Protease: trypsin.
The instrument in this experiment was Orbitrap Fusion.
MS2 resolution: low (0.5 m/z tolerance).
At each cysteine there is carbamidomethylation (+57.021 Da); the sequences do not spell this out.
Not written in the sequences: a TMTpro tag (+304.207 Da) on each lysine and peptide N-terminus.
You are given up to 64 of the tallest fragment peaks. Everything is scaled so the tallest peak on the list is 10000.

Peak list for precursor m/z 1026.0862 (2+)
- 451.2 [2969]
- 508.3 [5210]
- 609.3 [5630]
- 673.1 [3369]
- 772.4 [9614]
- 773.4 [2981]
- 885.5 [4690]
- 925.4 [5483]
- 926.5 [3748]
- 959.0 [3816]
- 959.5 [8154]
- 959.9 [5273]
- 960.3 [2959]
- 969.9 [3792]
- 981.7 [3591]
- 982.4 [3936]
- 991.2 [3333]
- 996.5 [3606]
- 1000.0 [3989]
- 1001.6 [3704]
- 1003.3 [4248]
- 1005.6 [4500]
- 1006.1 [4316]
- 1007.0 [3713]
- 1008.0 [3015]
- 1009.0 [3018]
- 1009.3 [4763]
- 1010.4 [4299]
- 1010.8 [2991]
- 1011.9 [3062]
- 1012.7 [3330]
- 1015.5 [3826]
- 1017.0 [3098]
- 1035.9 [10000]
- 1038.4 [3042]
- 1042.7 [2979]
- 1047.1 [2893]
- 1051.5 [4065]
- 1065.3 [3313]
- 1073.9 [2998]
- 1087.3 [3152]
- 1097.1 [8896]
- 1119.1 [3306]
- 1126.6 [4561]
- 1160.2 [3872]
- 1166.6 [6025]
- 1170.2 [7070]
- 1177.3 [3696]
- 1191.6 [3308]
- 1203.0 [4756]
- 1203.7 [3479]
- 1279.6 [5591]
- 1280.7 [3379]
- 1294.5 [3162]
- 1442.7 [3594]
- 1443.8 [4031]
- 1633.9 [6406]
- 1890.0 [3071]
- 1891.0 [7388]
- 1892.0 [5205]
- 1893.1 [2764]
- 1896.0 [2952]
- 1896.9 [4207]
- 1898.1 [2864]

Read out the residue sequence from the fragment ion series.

Neutral precursor mass: 2050.158 Da, from m/z 1026.0862 at charge 2+.

y ladder, read from the C-terminal end, beginning with water plus a proton (19.018):
y1 451.2: +432.2 = K(+304.21)
y2 508.3: +57.1 = G
y3 609.3: +101.0 = T
y4 772.4: +163.1 = Y
y5 885.5: +113.1 = L/I
y7 1126.6: +241.1 = a gap (could be L/I + Q, in either order)
y? 1633.9: +507.3 = a stretch that the mass alone does not identify
What remains between the final y ion and the whole peptide (MH+)? 417.3 = L/I with the terminal +304.21

b series, read from the N-terminus, starting from a proton (1.007):
b? 925.4: +924.4 = a stretch that the mass alone does not identify
b? 1038.4: +113.0 = L/I
b? 1166.6: +128.2 = Q
b? 1279.6: +113.0 = L/I
b? 1442.7: +163.1 = Y
From the last b ion to the whole peptide (MH+ - H2O): 590.5 = a stretch that the mass alone does not identify

The steps fix L<gap 507.3>LQLYTGK, where a mass stands for residues that they leave open. I and L are not distinguished.

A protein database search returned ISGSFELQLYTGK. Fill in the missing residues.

Gap 507.3 -> SGSFE (507.197)
Calculated mass 2050.160 Da; observed 2050.158 Da.

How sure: 99%
Marked peaks: 772.4 is y4, 1633.9 is y12, 1166.6 is b8, 609.3 is y3, 1279.6 is b9, 925.4 is b6, 508.3 is y2, 885.5 is y5, 1126.6 is y7, 1443.8 is b10 13C, 926.5 is b6 13C, 1442.7 is b10, 1280.7 is b9 13C, 1017.0 is p-H2O++, 1038.4 is b7, 773.4 is y4 13C, 451.2 is y1